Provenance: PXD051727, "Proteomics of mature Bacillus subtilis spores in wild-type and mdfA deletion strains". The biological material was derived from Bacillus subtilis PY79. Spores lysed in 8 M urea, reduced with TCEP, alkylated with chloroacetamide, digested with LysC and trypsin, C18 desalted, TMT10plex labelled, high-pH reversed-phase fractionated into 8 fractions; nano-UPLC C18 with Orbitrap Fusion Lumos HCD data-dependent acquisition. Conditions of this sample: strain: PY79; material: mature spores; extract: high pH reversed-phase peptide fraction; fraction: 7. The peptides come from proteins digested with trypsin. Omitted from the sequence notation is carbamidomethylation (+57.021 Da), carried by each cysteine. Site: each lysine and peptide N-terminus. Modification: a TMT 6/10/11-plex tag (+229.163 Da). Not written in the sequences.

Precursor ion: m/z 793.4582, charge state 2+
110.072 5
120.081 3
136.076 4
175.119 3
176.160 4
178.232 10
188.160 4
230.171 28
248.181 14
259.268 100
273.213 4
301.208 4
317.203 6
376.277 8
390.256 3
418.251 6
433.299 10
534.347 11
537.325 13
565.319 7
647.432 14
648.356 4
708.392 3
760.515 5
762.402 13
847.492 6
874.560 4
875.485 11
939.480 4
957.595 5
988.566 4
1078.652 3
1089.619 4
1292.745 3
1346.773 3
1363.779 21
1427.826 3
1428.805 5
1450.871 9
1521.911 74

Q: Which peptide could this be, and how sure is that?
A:
1. STFM[+15.9949]NIITGK | 99%

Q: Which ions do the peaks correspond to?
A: {"230.171": "cleaved tag", "647.432": "y4", "762.402": "b5-CH4SO", "537.325": "a3", "875.485": "b6-CH4SO", "534.347": "y3", "433.299": "y2", "376.277": "y1", "565.319": "b3", "418.251": "b2", "317.203": "b1", "760.515": "y5", "957.595": "y7-CH4SO", "648.356": "b4-CH4SO", "874.560": "y6", "1089.619": "b8-CH4SO", "988.566": "b7-CH4SO", "939.480": "b6", "120.081": "Imm-F", "390.256": "a2"}

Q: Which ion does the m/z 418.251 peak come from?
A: Identity of m/z 418.251: b2 - the first 2 residues (ST), charge 1+.